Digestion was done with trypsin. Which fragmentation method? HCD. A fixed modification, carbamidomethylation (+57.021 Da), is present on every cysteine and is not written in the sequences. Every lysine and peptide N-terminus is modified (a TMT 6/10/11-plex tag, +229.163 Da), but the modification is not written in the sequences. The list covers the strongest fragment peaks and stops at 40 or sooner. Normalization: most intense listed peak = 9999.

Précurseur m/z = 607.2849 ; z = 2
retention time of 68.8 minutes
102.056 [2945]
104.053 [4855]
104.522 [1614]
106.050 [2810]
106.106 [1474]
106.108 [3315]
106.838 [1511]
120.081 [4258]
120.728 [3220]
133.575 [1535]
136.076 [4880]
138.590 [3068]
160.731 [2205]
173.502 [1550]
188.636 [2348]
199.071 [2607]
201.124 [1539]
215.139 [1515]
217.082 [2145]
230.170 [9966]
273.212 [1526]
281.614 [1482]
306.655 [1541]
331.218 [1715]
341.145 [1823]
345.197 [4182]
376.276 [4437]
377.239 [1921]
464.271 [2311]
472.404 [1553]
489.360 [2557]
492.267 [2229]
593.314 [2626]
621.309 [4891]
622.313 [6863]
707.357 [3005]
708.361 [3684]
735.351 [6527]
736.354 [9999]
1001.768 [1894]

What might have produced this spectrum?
{"DFENMLES": "good, 95%"}

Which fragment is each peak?
cleaved tag: 230.170
b4: 735.351
b3: 621.309
immonium M: 104.053
immonium F: 120.081
b1: 345.197
a4: 707.357
immonium E: 102.056
y1: 106.050
a3: 593.314
a2: 464.271
b2: 492.267
y2-H2O: 217.082

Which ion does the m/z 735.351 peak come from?
m/z 735.351 is b4: the first 4 residues (DFEN), charge 1+.